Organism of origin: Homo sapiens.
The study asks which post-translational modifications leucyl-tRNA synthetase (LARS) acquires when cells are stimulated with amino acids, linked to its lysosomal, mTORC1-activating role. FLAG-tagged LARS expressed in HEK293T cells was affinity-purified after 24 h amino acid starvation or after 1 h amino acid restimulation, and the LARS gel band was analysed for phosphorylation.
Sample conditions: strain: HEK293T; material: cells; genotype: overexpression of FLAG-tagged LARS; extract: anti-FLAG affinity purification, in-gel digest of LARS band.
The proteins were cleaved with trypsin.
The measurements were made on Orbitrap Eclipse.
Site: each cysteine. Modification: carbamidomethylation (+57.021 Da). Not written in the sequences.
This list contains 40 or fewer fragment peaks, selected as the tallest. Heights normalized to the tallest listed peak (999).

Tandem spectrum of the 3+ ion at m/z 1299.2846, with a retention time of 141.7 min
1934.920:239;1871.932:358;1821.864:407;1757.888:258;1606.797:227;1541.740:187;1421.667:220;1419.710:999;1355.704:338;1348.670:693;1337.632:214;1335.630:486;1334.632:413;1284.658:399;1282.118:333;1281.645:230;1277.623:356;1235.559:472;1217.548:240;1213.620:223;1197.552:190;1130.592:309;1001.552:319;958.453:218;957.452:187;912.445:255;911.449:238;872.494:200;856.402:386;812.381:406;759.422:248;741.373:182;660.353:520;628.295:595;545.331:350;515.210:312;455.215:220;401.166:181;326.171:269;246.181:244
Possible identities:
1. EFFPLDESGNVVPSDTNILDTWAAM(+15.99)EELVDEGLVK (90%)
Molecular formula: C173H263N39O61S | Error: -2.0 ppm | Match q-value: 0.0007 | Source protein: Aldo-keto reductase family 1 member B1 (AKR1B1, P15121) | Protein positions: 121-155 | Precursor neutral mass: 3894.832 Da
Labelled peaks: 1419.710: y13, 1348.670: y12, 628.295: PSDTNI internal, 660.353: y6, 1335.630: b12 iso1, 1235.559: b11, 1334.632: b12, 1821.864: y16, 1277.623: y11, 545.331: y5, 1355.704: y13-CH4SO, 1001.552: y9, 515.210: PSDTN internal, 1130.592: y10, 326.171: PLD internal, 759.422: y7, 246.181: y2, 1217.548: b11-H2O, 1934.920: y17, 911.449: y16^2+, 455.215: PLDE internal, 872.494: y8, 401.166: PSDT internal